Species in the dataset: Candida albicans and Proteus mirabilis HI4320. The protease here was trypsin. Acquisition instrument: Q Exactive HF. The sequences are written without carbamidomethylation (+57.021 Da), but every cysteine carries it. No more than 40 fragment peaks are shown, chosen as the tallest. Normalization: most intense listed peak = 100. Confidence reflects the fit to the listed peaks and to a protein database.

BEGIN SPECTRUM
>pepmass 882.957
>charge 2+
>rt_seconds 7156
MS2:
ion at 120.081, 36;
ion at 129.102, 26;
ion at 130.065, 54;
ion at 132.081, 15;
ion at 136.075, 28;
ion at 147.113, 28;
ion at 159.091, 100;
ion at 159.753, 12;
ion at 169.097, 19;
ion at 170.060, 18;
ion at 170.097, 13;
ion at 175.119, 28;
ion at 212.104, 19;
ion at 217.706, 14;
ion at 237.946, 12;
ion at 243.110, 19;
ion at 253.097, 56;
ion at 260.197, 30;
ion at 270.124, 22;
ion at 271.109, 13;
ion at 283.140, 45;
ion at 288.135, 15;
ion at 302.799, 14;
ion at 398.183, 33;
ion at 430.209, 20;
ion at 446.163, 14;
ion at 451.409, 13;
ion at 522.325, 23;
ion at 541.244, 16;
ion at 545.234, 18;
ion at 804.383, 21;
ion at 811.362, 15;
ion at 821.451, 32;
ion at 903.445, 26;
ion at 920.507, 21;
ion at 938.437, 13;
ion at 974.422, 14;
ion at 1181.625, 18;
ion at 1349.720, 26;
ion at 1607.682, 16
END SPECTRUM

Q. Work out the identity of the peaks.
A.
m/z 147.113: y1
m/z 260.197: y2
m/z 522.325: y4
m/z 821.451: y8
m/z 920.507: y9
m/z 1181.625: y11
m/z 1349.720: y13
m/z 288.135: b2
m/z 129.102: y1-H2O
m/z 270.124: b2-H2O
m/z 398.183: b3-H2O
m/z 169.097: PA internal
m/z 243.110: NGA internal
m/z 283.140: PAN internal
m/z 430.209: PANF internal
m/z 120.081: F immonium
m/z 136.075: Y immonium
m/z 159.091: W immonium

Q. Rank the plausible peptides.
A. WTQPANFVGNGAYVLK - confident

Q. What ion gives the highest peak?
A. m/z 159.091 is due to W immonium, that is, the immonium ion of tryptophan.

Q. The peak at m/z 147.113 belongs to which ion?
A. The ion at m/z 147.113 is y1, corresponding to the last residue (K), charge 1+.